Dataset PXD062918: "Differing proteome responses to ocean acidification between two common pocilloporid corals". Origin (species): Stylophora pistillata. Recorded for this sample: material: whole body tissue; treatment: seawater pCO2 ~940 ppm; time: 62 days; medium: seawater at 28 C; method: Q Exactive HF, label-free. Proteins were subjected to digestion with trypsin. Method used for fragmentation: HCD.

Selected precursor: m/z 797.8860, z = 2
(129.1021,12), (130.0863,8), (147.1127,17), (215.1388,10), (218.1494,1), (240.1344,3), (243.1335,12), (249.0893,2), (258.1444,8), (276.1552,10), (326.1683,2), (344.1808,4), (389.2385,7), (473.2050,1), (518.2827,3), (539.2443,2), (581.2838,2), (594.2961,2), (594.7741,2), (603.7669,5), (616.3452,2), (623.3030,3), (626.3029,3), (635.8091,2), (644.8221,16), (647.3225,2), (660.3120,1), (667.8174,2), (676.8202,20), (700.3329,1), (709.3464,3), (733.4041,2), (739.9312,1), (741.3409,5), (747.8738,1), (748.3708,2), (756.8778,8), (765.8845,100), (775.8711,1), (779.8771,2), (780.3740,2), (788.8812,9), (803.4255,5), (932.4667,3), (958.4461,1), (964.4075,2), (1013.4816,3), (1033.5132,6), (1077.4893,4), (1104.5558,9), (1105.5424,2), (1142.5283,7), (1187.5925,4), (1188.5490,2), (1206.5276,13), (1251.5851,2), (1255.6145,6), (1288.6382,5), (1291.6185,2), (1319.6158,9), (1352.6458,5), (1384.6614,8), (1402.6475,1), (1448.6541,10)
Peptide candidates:
* LETM[Oxidation]ATEREELEK (0.99)
Mods: oxidation on M4
Chemical formula: C65H111N17O27S
Monoisotopic mass: 1593.7556 Da
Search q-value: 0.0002
From protein: Spectrin alpha chain, non-erythrocytic 1 (Sptan1, A0A2B4S4N9)
Position in protein: 1484-1496
Species: Stylophora pistillata
Neutral mass: 1593.757 Da
Residues whose order the peaks leave open: none
Labelled peaks:
  765.8845 prec-CH4SO²⁺
  676.8202 y(11)²⁺
  147.1127 y(1)
  644.8221 y(11)-CH4SO²⁺
  1206.5276 b(10)
  243.1335 b(2)
  129.1021 y(1)-H2O
  276.1552 y(2)
  215.1388 a(2)
  1448.6541 b(12)
  788.8812 prec-H2O²⁺
  1104.5558 y(9)
  1319.6158 b(11)
  1384.6614 b(12)-CH4SO
  130.0863 y(1)-NH3
  258.1444 y(2)-H2O
  389.2385 y(3)
  1142.5283 b(10)-CH4SO
  1033.5132 y(8)
  1255.6145 b(11)-CH4SO
  803.4255 y(6)
  1352.6458 y(11)
  603.7669 b(10)²⁺
  741.3409 y(12)²⁺
  1288.6382 y(11)-CH4SO
  344.1808 b(3)
  1077.4893 b(9)
  1187.5925 y(10)-CH4SO
  709.3464 y(12)-CH4SO²⁺
  932.4667 y(7)
  518.2827 y(4)
  626.3029 y(10)²⁺
  1013.4816 b(9)-CH4SO
  1251.5851 y(10)
  667.8174 y(11)-H2O²⁺
  249.0893 int TM[Oxidation]
  594.2961 y(10)-CH4SO²⁺
  1291.6185 a(11)
  326.1683 b(3)-H2O
  647.3225 y(5)
  539.2443 b(9)²⁺
  660.3120 b(11)²⁺
  473.2050 b(4)-H2O